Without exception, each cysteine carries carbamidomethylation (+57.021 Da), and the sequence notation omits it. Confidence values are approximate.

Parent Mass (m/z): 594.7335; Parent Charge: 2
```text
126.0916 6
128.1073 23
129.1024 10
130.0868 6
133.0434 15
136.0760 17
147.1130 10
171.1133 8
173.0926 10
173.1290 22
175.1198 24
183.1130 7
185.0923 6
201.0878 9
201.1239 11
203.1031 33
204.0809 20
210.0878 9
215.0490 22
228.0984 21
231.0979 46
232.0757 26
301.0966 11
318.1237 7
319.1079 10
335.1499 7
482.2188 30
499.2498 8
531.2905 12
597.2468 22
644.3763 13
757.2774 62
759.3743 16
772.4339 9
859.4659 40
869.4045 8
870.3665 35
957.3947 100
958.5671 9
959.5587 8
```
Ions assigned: y1 175.1198, y2 335.1499, y3 482.2188, y4 597.2468, y5 757.2774, y6 870.3665, y7 957.3947, b2 232.0757, b3 319.1079, y2-NH3 318.1237, b3-H2O 301.0966, a2 204.0809, SL-CO internal 173.1290, SL-H2O internal 183.1130, SL internal 201.1239, C(cam) immonium 133.0434
Likeliest peptide: ACSLCDFCR
Match confidence: 99%
Modified residues: only the fixed ones | Calculated mass: 1187.4522 Da | Intensity explained: 53% | Protein: Zinc-containing alcohol dehydrogenase (732960, Q1HPY0) | Residues: 91-99
Likely interfering peptide: TEVSQLVQER, charge 2, m/z 594.82; its peaks: b2 231.0979, y4 531.2905, y5 644.3763, y6 772.4339, y7 859.4659

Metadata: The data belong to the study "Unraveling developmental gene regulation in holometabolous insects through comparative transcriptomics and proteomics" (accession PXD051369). The sample derives from Bombyx mori. Sample conditions: material: whole animal; time: pupa, day 3 post-pupation; stage: pupa. Peptides were generated by digestion with trypsin. Data were collected with HCD fragmentation on Orbitrap Exploris 480.